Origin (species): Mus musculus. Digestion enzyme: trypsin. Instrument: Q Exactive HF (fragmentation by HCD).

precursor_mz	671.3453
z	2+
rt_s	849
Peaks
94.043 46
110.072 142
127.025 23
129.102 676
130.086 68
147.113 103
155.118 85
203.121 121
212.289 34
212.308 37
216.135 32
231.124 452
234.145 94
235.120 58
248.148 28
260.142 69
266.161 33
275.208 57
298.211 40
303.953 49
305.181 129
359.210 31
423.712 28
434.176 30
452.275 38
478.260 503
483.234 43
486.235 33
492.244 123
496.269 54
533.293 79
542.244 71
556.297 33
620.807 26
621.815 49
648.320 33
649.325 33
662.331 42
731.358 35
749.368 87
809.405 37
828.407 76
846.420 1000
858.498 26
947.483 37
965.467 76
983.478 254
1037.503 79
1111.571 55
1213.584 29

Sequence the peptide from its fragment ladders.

Neutral precursor mass: 1340.676 Da, from m/z 671.3453 at charge 2+.

For the y series, read from the C-terminus and start from water plus a proton (19.018):
y1 147.113: +128.095 = K
y2 234.145: +87.032 = S
y3 305.181: +71.036 = A
y5 533.293: +228.112 = a gap that could be D + L/I, or E + V, or M + P
y6 648.320: +115.027 = D
y7 749.368: +101.048 = T
y8 846.420: +97.052 = P
y9 983.478: +137.058 = H
y10 1111.571: +128.093 = K
Spacing between the final y ion and MH+: 230.11 = a gap that could be M + V

Reading from the N-terminal end, the b series starts at a proton (1.007):
b(n) 359.210: +358.203 = an unassigned stretch
b(n) 496.269: +137.059 = H
b(n) 809.405: +313.136 = an unassigned stretch
b(n) 1037.503: +228.098 = a gap that could be D + L/I, or E + V, or M + P, or N + N
Beyond the last b ion, up to the whole peptide (MH+, less water): 286.17 = an unassigned stretch

So far the sequence reads [gap 230.11]KHPTD[gap 228.098]ASK, with masses in place of the unread parts.

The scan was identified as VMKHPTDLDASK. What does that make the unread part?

VM weighs 230.109, for the gap of 230.11.
LD weighs 228.111, for the gap of 228.098.
Calculated mass 1340.676 Da; observed 1340.676 Da.

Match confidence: confident
Annotation: 147.113 y1, 234.145 y2, 305.181 y3, 533.293 y5, 648.320 y6, 749.368 y7, 846.420 y8, 423.712 y8++, 983.478 y9, 492.244 y9++, 1111.571 y10, 621.815 y11++, 359.210 b3, 496.269 b4, 809.405 b7, 1037.503 b9, 129.102 y1-H2O, 130.086 y1-NH3, 216.135 y2-H2O, 731.358 y7-H2O, 828.407 y8-H2O, 965.467 y9-H2O, 483.234 y9-H2O++, 478.260 b4-H2O, 203.121 a2, 235.120 internal HP, 260.142 internal MK, 266.161 internal KH, 542.244 internal PTDLD, 110.072 imm H